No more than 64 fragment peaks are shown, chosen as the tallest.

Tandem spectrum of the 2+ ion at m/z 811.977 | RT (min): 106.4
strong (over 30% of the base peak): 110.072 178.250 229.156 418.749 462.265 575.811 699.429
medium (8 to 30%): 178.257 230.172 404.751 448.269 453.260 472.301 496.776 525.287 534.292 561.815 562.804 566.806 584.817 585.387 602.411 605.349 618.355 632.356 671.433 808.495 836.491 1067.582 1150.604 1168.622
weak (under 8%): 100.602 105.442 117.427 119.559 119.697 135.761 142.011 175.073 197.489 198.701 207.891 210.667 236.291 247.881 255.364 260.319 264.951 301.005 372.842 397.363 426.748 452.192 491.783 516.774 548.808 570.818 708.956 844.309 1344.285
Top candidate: (tmt)-IELNHSSGTILPL [99%]
Modified residues: a TMT 6/10/11-plex tag on the N-terminus; Elemental formula: C70[13C]4H124N17[15N]O22; Monoisotopic mass: 1621.9242 Da; Share of listed intensity explained: 58%; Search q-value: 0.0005; Protein match: PhoH family protein (Dhaf_3602, B8FQT2); Location: 81-93
Fragment ions:
575.811	b9-H2O^2+
699.429	b4
229.156	y2
462.265	b6^2+
110.072	immonium H
525.287	b8-H2O^2+
836.491	b5
496.776	b7-H2O^2+
534.292	b8^2+
585.387	b3
472.301	b2
584.817	b9^2+
453.260	b6-H2O^2+
1168.622	b9
632.356	b10-H2O^2+
671.433	a4
808.495	a5
230.172	tag ion
1067.582	b8
175.073	internal-SS

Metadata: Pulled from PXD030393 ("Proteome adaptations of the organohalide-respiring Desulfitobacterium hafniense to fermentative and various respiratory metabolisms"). Organism of origin: Desulfitobacterium hafniense DCB-2. Sample details: strain: DCB-2; material: cells; extract: OFF-Gel peptide fraction; fraction: 04. Cleavage enzyme: trypsin. MS instrument: Orbitrap Fusion Lumos | fragmentation: HCD.